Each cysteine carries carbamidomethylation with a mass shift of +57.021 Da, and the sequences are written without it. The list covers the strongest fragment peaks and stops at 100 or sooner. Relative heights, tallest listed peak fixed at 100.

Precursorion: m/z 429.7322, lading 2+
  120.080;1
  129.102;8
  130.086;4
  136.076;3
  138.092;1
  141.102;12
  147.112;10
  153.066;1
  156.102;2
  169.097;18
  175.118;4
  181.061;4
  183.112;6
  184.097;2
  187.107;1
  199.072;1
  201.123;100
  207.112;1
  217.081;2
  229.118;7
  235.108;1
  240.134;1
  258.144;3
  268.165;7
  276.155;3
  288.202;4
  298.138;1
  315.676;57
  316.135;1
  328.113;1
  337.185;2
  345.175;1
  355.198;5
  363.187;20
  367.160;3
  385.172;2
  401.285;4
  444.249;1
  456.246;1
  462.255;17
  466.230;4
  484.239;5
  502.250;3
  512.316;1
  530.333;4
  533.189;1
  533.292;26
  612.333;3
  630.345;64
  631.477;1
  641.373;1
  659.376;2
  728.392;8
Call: DLPAVSEK (0.99)
Mods: none | Elemental formula: C37H63N9O14 | Error: +0.5 ppm | Intensity explained: 84% | Bonds covered: 6 of 7 | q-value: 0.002 | Protein match: Pyruvate kinase PKM (PKM, P14618) | Residues: 217-224 | Species: Homo sapiens | Observed mass: 857.450 Da | Cleavage: one end was not made by the enzyme
Marked peaks:
- 129.102: y_1-H2O
- 130.086: y_1-NH3
- 141.102: internal-PA-CO
- 147.112: y_1
- 169.097: internal-PA
- 187.107: internal-VS
- 199.072: internal-SE-H2O
- 201.123: a_2
- 217.081: internal-SE
- 229.118: b_2
- 258.144: y_2-H2O
- 268.165: internal-PAV
- 276.155: y_2
- 315.676: y_6 2+
- 345.175: y_3-H2O
- 355.198: internal-PAVS
- 363.187: y_3
- 444.249: y_4-H2O
- 462.255: y_4
- 484.239: internal-PAVSE
- 533.292: y_5
- 612.333: y_6-H2O
- 630.345: y_6

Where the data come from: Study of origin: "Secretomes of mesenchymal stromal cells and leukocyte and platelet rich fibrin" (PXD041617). Sample source (organism): Homo sapiens. The study compares the secreted proteome of human bone marrow mesenchymal stromal cells with that of leukocyte- and platelet-rich fibrin, an established growth-factor therapy, in the context of wound healing and regeneration. Conditioned media from three donors per group were analysed by label-free quantitative proteomics, with an additional pooled sample per group. Sample details: material: L-PRF conditioned medium; extract: conditioned medium, 3 kDa ultrafiltration. Digested with trypsin. Spectra were recorded on LTQ Orbitrap Elite using HCD fragmentation.